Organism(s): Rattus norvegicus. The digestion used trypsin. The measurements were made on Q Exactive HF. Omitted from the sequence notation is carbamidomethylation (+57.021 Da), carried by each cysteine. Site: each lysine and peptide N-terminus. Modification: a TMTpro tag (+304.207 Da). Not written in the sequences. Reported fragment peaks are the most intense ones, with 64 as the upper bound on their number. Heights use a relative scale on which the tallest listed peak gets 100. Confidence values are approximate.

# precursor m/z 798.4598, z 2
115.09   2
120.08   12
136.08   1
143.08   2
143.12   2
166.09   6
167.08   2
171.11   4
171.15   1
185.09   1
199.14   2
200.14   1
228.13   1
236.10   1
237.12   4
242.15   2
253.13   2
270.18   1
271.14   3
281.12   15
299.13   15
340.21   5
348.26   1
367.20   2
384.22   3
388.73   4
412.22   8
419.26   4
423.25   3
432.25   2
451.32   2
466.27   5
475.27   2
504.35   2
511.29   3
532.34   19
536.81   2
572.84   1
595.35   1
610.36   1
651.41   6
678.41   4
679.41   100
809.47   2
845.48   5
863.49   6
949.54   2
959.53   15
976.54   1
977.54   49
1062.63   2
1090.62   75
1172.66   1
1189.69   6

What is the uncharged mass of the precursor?
1594.905 Da [(m/z − 1.00728) × 2].

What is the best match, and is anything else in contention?
#1 NLFPSNLVVAAF, 0.99

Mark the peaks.
int(AA-CO)	115.09
immonium F	120.08
int(AA)	143.08
int(VA-CO)	143.12
y1	166.09
int(PS-H2O)	167.08
int(VA)	171.11
int(VV-CO)	171.15
int(PS)	185.09
int(VV)	199.14
int(NL-CO)	200.14
int(NL)	228.13
y2	237.12
int(VAA)	242.15
int(VVA)	270.18
int(PSN-H2O)	281.12
int(PSN)	299.13
int(PSNL)	412.22
b1	419.26
a2	504.35
int(PSNLV)	511.29
b2	532.34
int(PSNLVV)	610.36
a3	651.41
b3	679.41
b5-H2O	845.48
b5	863.49
a6	949.54
b6-H2O	959.53
b6	977.54
a7	1062.63
b7	1090.62
b8-NH3	1172.66
b8	1189.69

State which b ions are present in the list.
b1, b2, b3, b5, b6, b7 and b8.

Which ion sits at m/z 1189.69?
For m/z 1189.69, the assignment is b8: the first 8 residues (NLFPSNLV), charge 1+.